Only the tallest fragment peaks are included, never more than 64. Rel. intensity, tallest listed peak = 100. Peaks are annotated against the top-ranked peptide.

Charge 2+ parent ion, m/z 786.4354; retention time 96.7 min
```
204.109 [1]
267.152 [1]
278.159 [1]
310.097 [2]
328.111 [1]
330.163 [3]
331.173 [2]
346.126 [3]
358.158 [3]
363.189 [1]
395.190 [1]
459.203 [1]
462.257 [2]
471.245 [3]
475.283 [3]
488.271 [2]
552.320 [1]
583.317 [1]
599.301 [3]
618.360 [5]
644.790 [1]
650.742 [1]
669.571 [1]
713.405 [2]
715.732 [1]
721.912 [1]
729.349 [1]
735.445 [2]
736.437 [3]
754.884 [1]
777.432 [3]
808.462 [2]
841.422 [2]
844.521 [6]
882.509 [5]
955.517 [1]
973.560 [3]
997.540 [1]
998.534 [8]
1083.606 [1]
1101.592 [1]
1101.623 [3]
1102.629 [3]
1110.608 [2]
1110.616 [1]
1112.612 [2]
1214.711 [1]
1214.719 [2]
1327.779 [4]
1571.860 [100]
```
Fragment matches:
| m/z | ion |
|---|---|
| 330.16 | a3 |
| 358.16 | b3 |
| 363.19 | y3 |
| 462.26 | y4 |
| 471.25 | b4 |
| 599.30 | b5 |
| 618.36 | y5 |
| 713.41 | y12-NH3++ |
| 721.91 | y12++ |
| 777.43 | precursor-H2O++ |
| 841.42 | b7 |
| 844.52 | y7 |
| 973.56 | y8 |
| 1083.61 | y9-H2O |
| 1101.62 | y9 |
| 1102.63 | y9 iso1 |
| 1110.62 | b9 |
| 1214.71 | y10 |
| 1327.78 | y11 |
| 1571.86 | precursor |
Peptide: (+42.01)-SDILQELLRVSEK
Certainty: 0.99
Monoisotopic mass: 1570.8566 Da
Mass error: -0.2 ppm
Share of listed intensity explained: 72%
Cleavages seen: 10 of 12
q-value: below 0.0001
Protein: Inositol polyphosphate 1-phosphatase (INPP1, P21327)
Organism: Bos taurus

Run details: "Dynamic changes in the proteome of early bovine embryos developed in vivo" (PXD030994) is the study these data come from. Organism(s): Bos taurus. Digested with trypsin. Spectra were acquired on timsTOF Pro.